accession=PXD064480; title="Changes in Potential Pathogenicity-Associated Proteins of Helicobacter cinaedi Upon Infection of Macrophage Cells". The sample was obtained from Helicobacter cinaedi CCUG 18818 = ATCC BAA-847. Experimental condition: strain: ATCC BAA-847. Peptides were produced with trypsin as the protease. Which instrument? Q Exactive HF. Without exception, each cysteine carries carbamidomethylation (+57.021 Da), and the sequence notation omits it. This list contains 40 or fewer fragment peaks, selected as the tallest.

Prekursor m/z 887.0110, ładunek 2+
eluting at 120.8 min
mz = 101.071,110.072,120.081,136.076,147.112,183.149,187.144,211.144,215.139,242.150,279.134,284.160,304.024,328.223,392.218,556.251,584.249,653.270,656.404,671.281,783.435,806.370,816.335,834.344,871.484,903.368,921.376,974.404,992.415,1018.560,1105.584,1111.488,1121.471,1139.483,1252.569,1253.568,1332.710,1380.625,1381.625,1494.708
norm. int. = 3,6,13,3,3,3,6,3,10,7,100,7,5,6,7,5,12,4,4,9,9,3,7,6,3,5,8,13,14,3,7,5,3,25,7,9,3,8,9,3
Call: TLLLNLSFTNPIEAVK
Match confidence: high, 99%
Also possible: -
Formula: C82H137N19O24
Precursor mass error: -0.5 ppm
Explained intensity: 16%
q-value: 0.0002
Residues whose order the peaks leave open: T1-L2, N5-L6, T9-N10, P11-V15
Peaks accounted for: 120.081 (immonium F), 215.139 (b2+), 1105.584 (y10+), 187.144 (a2+), 328.223 (b3+), 656.404 (y6+), 1018.560 (y9+), 1332.710 (y12+), 871.484 (y8+), 147.112 (y1+)